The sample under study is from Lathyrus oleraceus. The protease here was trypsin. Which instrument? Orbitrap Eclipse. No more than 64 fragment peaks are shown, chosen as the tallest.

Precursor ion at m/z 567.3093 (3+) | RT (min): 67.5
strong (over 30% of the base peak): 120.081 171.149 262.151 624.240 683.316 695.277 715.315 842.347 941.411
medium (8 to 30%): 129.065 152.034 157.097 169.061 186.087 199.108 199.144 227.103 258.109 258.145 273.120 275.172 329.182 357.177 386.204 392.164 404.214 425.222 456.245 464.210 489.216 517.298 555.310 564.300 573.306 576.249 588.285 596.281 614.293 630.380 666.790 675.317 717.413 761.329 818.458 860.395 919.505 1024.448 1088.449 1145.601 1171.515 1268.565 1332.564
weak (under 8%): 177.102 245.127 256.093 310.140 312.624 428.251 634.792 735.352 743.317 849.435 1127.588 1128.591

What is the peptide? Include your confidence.
VVEGAVPETTSLLEQK (prob. 99%)

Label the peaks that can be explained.
a2 171.149
b2 199.144
internal EGA 258.109
y2-NH3 258.145
y2 275.172
internal VEGA 357.177
y3-H2O 386.204
y3 404.214
a5 428.251
b5 456.245
y4 517.298
b6 555.310
y10-H2O++ 564.300
y10++ 573.306
y5 630.380
y6 717.413
y7 818.458
y8 919.505
y10-H2O 1127.588
y10-H2O isotope 1128.591
y10 1145.601
Apparently also in the isolation window: GQSPPFM[Oxidation]VFAC[Carbamidomethyl]SDSR [z=3] - b2 186.087, y2 262.151, b3 273.120, y4 464.210, b6 614.293, y5 624.240, y6 695.277, b7 761.329, y7 842.347, b8 860.395, y8 941.411, y9 1088.449, y11 1332.564